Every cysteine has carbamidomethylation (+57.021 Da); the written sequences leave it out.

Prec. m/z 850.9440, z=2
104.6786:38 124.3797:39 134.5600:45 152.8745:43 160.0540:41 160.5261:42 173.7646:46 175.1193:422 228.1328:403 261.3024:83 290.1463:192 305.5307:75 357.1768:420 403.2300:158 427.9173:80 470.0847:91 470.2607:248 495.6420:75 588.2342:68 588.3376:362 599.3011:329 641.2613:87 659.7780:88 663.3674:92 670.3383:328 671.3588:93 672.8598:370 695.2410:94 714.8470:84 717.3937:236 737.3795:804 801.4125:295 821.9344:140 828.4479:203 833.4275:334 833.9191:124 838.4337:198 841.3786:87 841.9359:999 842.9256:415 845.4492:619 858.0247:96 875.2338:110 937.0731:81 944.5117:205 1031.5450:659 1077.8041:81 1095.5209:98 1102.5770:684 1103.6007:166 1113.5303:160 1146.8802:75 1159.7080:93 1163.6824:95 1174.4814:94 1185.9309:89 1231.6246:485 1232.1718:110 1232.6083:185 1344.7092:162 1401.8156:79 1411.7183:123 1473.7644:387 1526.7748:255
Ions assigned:
175.1193	y1 +R
290.1463	y2 +D
403.2300	y3 +L
588.3376	y5 +GK
717.3937	y6 +E
845.4492	y7 +Q
944.5117	y8 +V
1031.5450	y9 +S
1102.5770	y10 +A
1231.6246	y11 +E
1344.7092	y12 +L
672.8598	y12^2+
1473.7644	y13 +E
737.3795	y13^2+
801.4125	y14^2+ +Q
228.1328	b2 +VQ
357.1768	b3 +E
470.2607	b4 +L
599.3011	b5 +E
670.3383	b6 +A
1113.5303	b10
1411.7183	b13 +GKL
1526.7748	b14 +D
838.4337	b8-H2O
1095.5209	b10-H2O
841.9359	precursor-H2O^2+
Leading candidate: VQELEASVQEGKLDR
How sure: 99%
Mods: none
Elemental formula: C71H121N21O27
Neutral mass: 1699.873 Da
Stretches of unproven order: G11-K12

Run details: Conditions of this sample: run type: standard. Peptide fragmentation: HCD. These are synthetic peptides, not a digest.